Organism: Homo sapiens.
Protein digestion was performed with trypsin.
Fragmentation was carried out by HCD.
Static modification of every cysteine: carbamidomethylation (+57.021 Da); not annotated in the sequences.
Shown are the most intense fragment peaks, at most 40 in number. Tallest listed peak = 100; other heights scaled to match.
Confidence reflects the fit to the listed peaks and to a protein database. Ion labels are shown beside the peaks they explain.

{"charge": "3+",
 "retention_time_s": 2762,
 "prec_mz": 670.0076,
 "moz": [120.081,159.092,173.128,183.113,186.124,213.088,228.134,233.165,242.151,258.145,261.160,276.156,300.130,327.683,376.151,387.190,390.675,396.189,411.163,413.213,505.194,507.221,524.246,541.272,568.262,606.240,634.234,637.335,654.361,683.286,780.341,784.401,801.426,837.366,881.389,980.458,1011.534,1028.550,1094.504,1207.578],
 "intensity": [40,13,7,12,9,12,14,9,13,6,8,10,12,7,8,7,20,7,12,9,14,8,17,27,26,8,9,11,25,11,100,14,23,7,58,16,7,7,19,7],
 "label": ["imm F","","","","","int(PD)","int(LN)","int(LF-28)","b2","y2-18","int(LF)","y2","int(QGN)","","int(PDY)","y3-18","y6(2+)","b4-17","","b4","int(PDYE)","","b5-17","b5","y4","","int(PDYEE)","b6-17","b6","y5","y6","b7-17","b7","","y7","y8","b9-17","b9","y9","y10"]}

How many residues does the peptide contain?
Peptide length = 17 residues.

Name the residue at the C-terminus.
Lysine, i.e. K.

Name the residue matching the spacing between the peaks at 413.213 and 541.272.
The gap comes to 128.059. The residue that fits is glutamine (Q), residue mass 128.059.

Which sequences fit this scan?
IQGNQLFLNVTPDYEEK (99%)

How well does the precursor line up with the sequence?
A theoretical m/z of 670.0056 puts the error at +3.0 ppm.

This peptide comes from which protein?
Cadherin-related family member 5 (CDHR5, Q9HBB8), residues 73 to 89.

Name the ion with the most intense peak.
Assignment for m/z 780.341: y6, i.e. the last 6 residues (PDYEEK), charge 1+.

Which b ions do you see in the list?
b2, b4, b5, b6, b7 and b9.